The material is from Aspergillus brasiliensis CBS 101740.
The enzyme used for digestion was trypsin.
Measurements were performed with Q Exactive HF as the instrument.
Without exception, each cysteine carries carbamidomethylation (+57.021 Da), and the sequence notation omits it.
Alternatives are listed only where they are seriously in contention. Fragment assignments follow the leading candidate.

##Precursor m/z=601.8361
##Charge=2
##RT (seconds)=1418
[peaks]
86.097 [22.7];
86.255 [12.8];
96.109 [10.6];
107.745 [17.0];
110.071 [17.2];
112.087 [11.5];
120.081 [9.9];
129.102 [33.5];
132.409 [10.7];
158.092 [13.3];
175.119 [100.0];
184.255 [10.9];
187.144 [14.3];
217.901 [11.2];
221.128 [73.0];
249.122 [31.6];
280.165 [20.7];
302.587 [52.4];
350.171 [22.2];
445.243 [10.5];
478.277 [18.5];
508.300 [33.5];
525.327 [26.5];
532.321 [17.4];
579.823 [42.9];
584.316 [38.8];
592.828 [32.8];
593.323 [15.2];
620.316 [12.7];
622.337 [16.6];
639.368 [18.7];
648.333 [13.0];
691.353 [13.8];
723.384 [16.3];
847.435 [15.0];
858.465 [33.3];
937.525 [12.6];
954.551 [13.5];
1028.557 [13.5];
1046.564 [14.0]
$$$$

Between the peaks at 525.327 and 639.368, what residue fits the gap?
The observed gap, 114.041, agrees with the residue mass of asparagine (N), 114.043.

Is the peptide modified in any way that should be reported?
No.

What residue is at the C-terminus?
R, arginine.

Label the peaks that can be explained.
175.119 -> y1 | 525.327 -> y4 | 639.368 -> y5 | 954.551 -> y8 | 249.122 -> b2 | 350.171 -> b3 | 1028.557 -> b9 | 158.092 -> y1-NH3 | 508.300 -> y4-NH3 | 622.337 -> y5-NH3 | 723.384 -> y6-NH3 | 937.525 -> y8-NH3 | 445.243 -> b4-H2O | 221.128 -> a2 | 592.828 -> precursor-H2O++ | 593.323 -> precursor-NH3++ | 86.097 -> imm(L/I) | 112.087 -> imm(R-NH3) | 120.081 -> imm(F)

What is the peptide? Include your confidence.
TFTLTNPPRR
Assignment confidence: 0.99
Further peaks fit a co-eluting peptide: HVSPAGAAVGVPLSEKER [z=3] - 620.316 -> b7 | 648.333 -> y5 | 691.353 -> b8 | 858.465 -> y7